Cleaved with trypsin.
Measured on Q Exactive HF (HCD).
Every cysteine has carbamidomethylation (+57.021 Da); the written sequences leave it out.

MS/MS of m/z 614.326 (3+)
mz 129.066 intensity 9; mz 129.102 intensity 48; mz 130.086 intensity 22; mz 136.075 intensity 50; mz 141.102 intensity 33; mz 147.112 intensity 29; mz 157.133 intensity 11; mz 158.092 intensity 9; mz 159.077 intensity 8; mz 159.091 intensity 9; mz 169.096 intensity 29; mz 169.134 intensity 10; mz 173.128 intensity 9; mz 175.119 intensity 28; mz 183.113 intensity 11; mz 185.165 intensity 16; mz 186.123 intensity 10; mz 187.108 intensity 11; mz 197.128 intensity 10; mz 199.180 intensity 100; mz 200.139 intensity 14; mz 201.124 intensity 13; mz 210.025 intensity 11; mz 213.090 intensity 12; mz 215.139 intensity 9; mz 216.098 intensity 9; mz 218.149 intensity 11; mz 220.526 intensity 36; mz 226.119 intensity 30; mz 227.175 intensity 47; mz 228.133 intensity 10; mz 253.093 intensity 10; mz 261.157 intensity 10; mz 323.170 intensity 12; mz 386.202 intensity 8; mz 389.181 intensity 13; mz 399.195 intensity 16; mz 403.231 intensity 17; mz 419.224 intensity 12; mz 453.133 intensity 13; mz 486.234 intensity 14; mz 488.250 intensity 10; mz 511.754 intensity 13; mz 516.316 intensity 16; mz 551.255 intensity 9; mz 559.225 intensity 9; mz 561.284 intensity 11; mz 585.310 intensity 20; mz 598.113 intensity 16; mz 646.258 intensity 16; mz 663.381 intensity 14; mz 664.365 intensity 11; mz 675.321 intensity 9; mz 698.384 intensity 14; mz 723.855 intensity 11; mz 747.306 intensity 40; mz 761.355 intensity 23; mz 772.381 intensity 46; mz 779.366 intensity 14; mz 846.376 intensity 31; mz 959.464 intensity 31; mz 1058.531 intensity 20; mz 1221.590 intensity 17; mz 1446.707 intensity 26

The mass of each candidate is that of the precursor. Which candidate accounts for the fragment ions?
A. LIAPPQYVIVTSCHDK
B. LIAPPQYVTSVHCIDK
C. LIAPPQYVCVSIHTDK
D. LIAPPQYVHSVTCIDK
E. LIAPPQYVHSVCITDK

Answer: A

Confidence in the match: 99%
Identified fragments: 129.102 y1-H2O | 130.086 y1-NH3 | 136.075 imm Y | 141.102 int. AP-CO | 147.112 y1 | 169.096 int. AP | 173.128 int. VT-CO | 183.113 int. VT-H2O | 199.180 a2 | 201.124 int. VT | 226.119 int. PQ | 227.175 b2 | 253.093 int. HD | 323.170 int. PPQ | 389.181 int. PQY | 399.195 y3 | 486.234 int. PPQY | 488.250 int. PQYV | 559.225 y4 | 646.258 y5 | 675.321 y11^2 | 698.384 int. PPQYVI | 723.855 y12^2 | 747.306 y6 | 772.381 y13^2 | 846.376 y7 | 959.464 y8 | 1058.531 y9 | 1221.590 y10 | 1446.707 y12